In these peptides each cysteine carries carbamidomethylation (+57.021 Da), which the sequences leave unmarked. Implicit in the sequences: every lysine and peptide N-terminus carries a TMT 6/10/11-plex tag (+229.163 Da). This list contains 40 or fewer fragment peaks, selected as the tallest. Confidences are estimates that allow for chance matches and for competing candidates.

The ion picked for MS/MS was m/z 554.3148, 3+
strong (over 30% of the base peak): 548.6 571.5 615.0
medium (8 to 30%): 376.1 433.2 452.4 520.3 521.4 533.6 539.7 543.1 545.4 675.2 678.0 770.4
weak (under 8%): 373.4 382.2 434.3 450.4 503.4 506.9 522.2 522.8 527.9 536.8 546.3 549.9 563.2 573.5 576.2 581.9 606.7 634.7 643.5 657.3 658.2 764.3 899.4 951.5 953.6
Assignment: LQADIENQSGK
How sure: confident, 99%
Mods: only the fixed ones
Elemental formula: C65[13C]8H123N17[15N]2O24
Error: +1.7 ppm
Intensity explained: 57%
Backbone bonds with an ion: 6 of 10
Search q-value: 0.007
Annotated peaks:
| m/z | ion |
|---|---|
| 548.6 | precursor-H2O^3 |
| 615.0 | b9^2 |
| 571.5 | b8^2 |
| 433.2 | y2 |
| 520.3 | y3 |
| 770.4 | b5 |
| 521.4 | y3 13C |
| 376.1 | y1 |
| 899.4 | b6 |
| 434.3 | y2 13C |
| 450.4 | b6^2 |
| 657.3 | b4 |

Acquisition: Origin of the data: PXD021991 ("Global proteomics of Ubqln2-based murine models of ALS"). The study's record names Homo sapiens and Mus musculus. Proteins were digested with trypsin. Fragmentation was done with CID. Expect fragment mass errors of up to 0.5 m/z.